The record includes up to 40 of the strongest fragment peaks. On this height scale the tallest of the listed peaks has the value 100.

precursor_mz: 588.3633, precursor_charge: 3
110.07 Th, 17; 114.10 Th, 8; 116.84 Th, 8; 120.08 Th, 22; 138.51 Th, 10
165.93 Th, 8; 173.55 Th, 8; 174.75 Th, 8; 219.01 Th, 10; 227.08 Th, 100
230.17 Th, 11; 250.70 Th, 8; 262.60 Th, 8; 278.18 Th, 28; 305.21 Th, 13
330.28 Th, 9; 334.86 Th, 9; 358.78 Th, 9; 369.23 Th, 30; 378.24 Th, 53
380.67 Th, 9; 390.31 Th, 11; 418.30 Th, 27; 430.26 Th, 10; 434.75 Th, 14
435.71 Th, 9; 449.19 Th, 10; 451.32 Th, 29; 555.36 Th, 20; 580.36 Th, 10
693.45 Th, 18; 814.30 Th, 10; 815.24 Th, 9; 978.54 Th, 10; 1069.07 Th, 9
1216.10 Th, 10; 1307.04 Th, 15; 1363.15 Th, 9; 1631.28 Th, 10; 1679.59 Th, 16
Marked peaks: y1 (451.32); y2 (580.36); y3 (693.45); b1 (418.30); b2 (555.36); b2^2+ (278.18); b4^2+ (378.24); b4-18^2+ (369.23); b5-18^2+ (434.75); a1 (390.31); immonium H (110.07); cleaved tag (305.21)
Best candidate: [TMTpro]-LHISMLALEK[TMTpro]
Assignment confidence: very strong
Lower-ranked matches: none found
Molecular formula: C68[13C]14H141N15[15N]4O20S
Error: +0.5 ppm
Matched intensity: 42%
Cleavages seen: 6 of 9
Protein: WD repeat domain 47 (Wdr47, G3V9M3)
Position in protein: 27-36
Taxon: Rattus norvegicus
Order taken from the database: I3-S4, M5-A7

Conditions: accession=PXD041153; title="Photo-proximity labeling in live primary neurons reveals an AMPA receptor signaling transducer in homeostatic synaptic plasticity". Species: Rattus norvegicus. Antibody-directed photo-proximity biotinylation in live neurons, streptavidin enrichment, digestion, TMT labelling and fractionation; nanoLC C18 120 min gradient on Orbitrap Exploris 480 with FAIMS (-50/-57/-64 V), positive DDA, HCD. Sample conditions: material: primary neurons. The peptides result from digestion with trypsin. Instrument for these spectra: Orbitrap Exploris 480. Multiply charged fragments may be listed at their singly charged m/z, since the data were charge-deconvoluted.